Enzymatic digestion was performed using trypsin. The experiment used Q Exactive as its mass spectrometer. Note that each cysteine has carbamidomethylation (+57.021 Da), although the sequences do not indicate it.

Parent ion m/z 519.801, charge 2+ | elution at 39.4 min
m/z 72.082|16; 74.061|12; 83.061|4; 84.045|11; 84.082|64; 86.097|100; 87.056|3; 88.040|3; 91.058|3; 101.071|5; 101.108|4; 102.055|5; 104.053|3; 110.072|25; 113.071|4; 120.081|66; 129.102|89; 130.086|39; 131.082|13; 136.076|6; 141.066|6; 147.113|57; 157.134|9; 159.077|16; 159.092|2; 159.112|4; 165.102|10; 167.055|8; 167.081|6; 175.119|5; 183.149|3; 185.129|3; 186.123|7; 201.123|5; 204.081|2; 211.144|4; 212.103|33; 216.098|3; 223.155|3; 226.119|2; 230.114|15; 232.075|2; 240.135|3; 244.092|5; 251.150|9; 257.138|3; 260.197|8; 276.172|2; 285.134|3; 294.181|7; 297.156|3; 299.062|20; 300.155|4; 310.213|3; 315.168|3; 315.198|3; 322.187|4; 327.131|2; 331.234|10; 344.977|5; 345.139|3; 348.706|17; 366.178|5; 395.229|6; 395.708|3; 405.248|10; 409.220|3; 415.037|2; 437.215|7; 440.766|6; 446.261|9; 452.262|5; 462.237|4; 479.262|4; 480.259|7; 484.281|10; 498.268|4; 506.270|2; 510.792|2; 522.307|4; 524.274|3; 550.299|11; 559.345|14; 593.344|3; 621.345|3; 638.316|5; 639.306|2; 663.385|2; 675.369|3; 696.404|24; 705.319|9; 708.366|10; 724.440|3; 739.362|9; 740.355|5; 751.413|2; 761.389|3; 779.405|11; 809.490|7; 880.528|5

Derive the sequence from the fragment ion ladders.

The neutral mass is 1037.587 Da for the 2+ precursor at m/z 519.801.

y ions, from the C-terminus, starting at water plus a proton (19.018):
y1 147.113: +128.095 = K
y2 260.197: +113.084 = L/I
y3 331.234: +71.037 = A
y4 446.261: +115.027 = D
y5 559.345: +113.084 = L/I
y6 696.404: +137.059 = H
y7 809.490: +113.086 = L/I
y8 880.528: +71.038 = A
Step from the final y ion to the whole peptide (MH+): 158.07 = a gap that may be A + S, or G + T (this step gives no order)

Series: b; read from: N-terminus; start: a proton (1.007):
b2 159.077: +158.070 = a gap that may be A + S, or G + T (this step gives no order)
b3 230.114: +71.037 = A
b5 480.259: +250.145 = a gap that may be H + L/I (this step gives no order)
b6 593.344: +113.085 = L/I
b7 708.366: +115.022 = D
b8 779.405: +71.039 = A
From the end of the b ladder to the whole peptide (MH+, less water): 241.18 = a gap that may be K + L/I (this step gives no order)

Result: <158.070>ALHLDALK, incomplete where a mass is shown. Mass does not tell L from I, so L stands for either.

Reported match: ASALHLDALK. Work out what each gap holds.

Gap 158.070 -> AS (158.069)
Total: 1037.587 Da calculated, 1037.587 Da from the precursor.

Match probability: 99%
Explained peaks:
86.097  immonium L/I
129.102  y1-H2O
84.082  immonium K-NH3
147.113  y1
130.086  y1-NH3
212.103  b3-H2O
110.072  immonium H
696.404  y6
348.706  y6²⁺
159.077  b2
230.114  b3
559.345  y5
131.082  a2
779.405  b8
331.234  y3
484.281  y9²⁺
405.248  y7²⁺
708.366  b7
251.150  internal-LH
446.261  y4
157.134  internal-AL-CO
260.197  y2
480.259  b5
809.490  y7
437.215  internal-HLDA
440.766  y8²⁺
141.066  b2-H2O
366.178  internal-HLD
880.528  y8
452.262  a5
300.155  internal-LDA
322.187  internal-ALH
101.108  immonium K
479.262  internal-LHLD
185.129  internal-AL
88.040  immonium D
761.389  b8-H2O
593.344  b6
223.155  internal-LH-CO
409.220  internal-SALH
751.413  a8
510.792  prec-H2O²⁺